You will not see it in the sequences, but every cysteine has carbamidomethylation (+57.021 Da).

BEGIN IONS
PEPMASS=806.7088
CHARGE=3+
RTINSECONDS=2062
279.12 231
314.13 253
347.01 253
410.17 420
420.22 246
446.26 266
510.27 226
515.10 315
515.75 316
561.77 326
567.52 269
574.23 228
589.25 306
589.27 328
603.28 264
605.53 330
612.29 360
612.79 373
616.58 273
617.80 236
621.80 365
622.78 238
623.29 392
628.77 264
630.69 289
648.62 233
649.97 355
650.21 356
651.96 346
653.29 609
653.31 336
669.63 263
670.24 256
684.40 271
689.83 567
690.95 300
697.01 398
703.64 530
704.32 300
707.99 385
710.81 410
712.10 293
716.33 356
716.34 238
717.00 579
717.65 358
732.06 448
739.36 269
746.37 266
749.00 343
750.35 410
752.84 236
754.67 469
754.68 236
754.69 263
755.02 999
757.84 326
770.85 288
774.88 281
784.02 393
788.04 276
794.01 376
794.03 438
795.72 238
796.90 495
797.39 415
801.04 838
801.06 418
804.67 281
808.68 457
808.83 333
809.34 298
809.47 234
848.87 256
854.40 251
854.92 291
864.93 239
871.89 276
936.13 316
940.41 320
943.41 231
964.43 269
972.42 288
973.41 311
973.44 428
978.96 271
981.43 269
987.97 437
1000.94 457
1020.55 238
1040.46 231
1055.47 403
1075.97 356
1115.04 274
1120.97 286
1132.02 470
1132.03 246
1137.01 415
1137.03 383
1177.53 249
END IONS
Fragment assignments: y10(2+) 689.83; y11(2+) +I 746.37; y12(2+) +T 796.90; y13(2+) +D 854.40; y18(3+) 754.68; b10 1040.46; b11 +H 1177.53; b11(2+) 589.27; b12(2+) +Q 653.29; b17(2+) 973.44; y9-18(2+) 612.29; y9-17(2+) 612.79; b17-18(2+) 964.43; precursor-17(3+) 801.04
Potential peptides:
  GVDSSQHDTIHQNFLHEYYK	fairly confident, 90%
Chemical formula: C107H152N30O35
Calculated mass: 2417.1036 Da
Precursor mass error: +0.4 ppm
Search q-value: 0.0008
Organism: Candidatus Lokiarchaeum
Observed mass: 2417.105 Da
Stretches of unproven order: G1-V2, D3-H7, N13-E17, Y18-K20

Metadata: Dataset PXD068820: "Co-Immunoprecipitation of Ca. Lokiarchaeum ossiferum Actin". Source species: Candidatus Lokiarchaeum ossiferum. Experimental condition: material: formaldehyde-crosslinked cell lysate; treatment: anti-Lokiactin antibody pull-down; extract: immunoprecipitation, on-bead digest. Proteins were cut into peptides with trypsin. Spectra from timsTOF HT.